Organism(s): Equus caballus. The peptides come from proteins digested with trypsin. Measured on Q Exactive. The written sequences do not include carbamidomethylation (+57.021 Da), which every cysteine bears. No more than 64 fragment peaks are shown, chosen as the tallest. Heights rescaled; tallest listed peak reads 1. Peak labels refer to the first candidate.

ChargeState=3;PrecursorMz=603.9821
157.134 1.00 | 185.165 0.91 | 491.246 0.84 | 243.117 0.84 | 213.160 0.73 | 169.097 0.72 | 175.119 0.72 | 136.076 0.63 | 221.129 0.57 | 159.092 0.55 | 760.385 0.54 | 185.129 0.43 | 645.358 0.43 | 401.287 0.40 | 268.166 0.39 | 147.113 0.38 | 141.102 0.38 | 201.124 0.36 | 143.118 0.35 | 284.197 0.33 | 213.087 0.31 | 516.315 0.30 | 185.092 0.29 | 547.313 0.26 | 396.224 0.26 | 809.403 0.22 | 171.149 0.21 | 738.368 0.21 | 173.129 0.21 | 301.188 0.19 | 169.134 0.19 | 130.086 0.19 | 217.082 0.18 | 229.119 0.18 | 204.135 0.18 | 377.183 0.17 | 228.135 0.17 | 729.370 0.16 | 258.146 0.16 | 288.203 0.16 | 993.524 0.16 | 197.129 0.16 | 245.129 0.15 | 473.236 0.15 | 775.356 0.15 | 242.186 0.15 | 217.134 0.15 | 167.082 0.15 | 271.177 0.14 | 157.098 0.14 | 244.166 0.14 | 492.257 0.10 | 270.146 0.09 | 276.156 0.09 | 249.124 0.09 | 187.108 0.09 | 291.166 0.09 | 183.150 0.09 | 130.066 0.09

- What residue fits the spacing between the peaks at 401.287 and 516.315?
  Spacing 115.028 -> aspartate (D), residue mass 115.027.

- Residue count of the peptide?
  The peptide is 16 residues long.

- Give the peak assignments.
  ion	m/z
y1+	175.119
y2+	288.203
y3+	401.287
y4+	516.315
y5+	645.358
y6+	760.385
y12++	729.370
b2+	185.129
y2-NH3+	271.177
a2+	157.134
int. PAV	268.166
int. PAVQ	396.224

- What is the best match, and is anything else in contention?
  ALPAVQQDNLDEDLIR [firm, 99%]

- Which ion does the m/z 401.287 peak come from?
  The annotation at m/z 401.287 is y3+, which stands for the last 3 residues (LIR), charge 1+.